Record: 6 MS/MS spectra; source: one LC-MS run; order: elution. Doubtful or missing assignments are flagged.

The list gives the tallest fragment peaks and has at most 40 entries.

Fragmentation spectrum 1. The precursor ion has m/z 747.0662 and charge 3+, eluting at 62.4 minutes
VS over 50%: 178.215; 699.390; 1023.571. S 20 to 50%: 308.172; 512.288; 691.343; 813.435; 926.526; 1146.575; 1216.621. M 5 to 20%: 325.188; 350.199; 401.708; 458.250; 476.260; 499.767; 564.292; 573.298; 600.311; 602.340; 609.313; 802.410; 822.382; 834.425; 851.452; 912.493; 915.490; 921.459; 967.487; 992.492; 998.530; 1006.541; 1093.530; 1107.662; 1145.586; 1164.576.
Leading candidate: PEEHPVLLTEAPLNPK(gg)ANR - good, 90%
Cleavages seen: 8 of 18
Assigned peaks: internal PLN (325.188), y_5²⁺ (350.199), b_7²⁺ (401.708), b_8²⁺ (458.250), b_9-H2O²⁺ (499.767), y_8²⁺ (512.288), b_10-H2O²⁺ (564.292), b_10²⁺ (573.298), y_4 (602.340), y_5 (699.390), b_7 (802.410), y_6 (813.435), b_8 (915.490), y_7 (926.526), b_9-H2O (998.530), y_8-NH3 (1006.541), y_8 (1023.571), b_10 (1145.586), b_11 (1216.621)

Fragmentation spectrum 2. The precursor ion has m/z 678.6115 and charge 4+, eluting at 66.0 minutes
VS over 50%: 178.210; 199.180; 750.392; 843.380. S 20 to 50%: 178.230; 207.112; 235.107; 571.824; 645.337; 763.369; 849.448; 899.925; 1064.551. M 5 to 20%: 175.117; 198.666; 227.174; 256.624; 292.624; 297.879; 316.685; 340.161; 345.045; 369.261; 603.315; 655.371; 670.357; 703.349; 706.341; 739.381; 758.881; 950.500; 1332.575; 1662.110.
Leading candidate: LIGDAAK(gg)NQVALNPQNTVFDAK(gg)R - speculative, 35%; none of these - fair, 65%
Assigned peaks: y_1 (175.117), a_2 (199.180), b_2 (227.174), internal NPQ (340.161), y_4 (603.315), y_10²⁺ (645.337), y_5 (750.392), y_12²⁺ (758.881), y_6 (849.448), y_7 (950.500), y_8 (1064.551)

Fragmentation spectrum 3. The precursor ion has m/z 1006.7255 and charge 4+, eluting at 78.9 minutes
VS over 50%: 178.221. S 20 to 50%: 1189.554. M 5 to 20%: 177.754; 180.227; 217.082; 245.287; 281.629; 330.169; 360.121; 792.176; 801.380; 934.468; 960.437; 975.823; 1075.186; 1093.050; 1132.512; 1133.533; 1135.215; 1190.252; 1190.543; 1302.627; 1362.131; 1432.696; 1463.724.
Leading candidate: SEIEYYAMLAK(gg)TGVHHYSGNNIELGTAC(cam)GK(gg)YYR - speculative, 30%; none of these - fair, 70%
Assigned peaks: b_2 (217.082), b_3 (330.169), y_6 (960.437), y_8 (1132.512), y_9 (1189.554), y_10 (1302.627)

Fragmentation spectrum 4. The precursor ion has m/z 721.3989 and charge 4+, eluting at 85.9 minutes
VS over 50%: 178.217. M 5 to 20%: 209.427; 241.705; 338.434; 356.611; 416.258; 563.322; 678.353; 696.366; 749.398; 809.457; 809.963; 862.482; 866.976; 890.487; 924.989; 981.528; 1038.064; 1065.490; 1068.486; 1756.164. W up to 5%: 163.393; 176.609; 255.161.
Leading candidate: DLKPQNLLIDDK(gg)GTIK(gg)LADFGLAR - speculative, 30%; none of these - fair, 70%
Assigned peaks: y_4 (416.258), y_5 (563.322), y_6 (678.353), b_6 (696.366), y_7 (749.398), b_7 (809.457), y_8 (862.482), y_14²⁺ (866.976)

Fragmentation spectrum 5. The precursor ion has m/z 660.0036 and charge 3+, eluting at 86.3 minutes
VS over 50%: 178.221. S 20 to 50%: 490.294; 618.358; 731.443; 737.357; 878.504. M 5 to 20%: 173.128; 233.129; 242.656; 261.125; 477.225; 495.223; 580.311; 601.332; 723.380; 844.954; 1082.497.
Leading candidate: PYSFIEFDTFIQK(gg)TK - good, 95%
Cleavages seen: 7 of 14
Organism: Homo sapiens
Assigned peaks: a_2 (233.129), b_2 (261.125), y_3 (490.294), b_4 (495.223), y_4-NH3 (601.332), y_4 (618.358), y_5 (731.443), b_6 (737.357), y_6 (878.504), b_9-H2O (1082.497)

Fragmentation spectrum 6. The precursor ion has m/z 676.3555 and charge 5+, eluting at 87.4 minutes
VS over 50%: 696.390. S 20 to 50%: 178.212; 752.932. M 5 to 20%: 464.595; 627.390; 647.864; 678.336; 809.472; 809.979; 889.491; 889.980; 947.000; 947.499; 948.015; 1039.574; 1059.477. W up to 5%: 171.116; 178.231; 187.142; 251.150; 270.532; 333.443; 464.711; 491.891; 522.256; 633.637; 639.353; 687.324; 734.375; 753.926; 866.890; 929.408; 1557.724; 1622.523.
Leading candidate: K(gg)DGNASGTTLLEALDC(cam)ILPPTRPTDK(gg)PLR - speculative, 35%; none of these - fair, 65%
Assigned peaks: y_11³⁺ (464.595), b_9-H2O²⁺ (464.711), y_4 (627.390), y_10-NH3²⁺ (639.353), y_10²⁺ (647.864), y_11²⁺ (696.390), b_14-H2O²⁺ (734.375), y_12²⁺ (752.932), y_13²⁺ (809.472), y_13²⁺+i (809.979), y_14²⁺ (889.491), y_15²⁺ (947.000), y_15²⁺+i (947.499)

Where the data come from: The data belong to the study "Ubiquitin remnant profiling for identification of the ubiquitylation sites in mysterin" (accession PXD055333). Origin (species): Homo sapiens. Sample details: strain: HEK293T; material: cells; extract: K-ε-GG ubiquitin remnant peptide enrichment. The proteins were cleaved with trypsin. Fragment spectra were generated by HCD and measured on Orbitrap Fusion Lumos.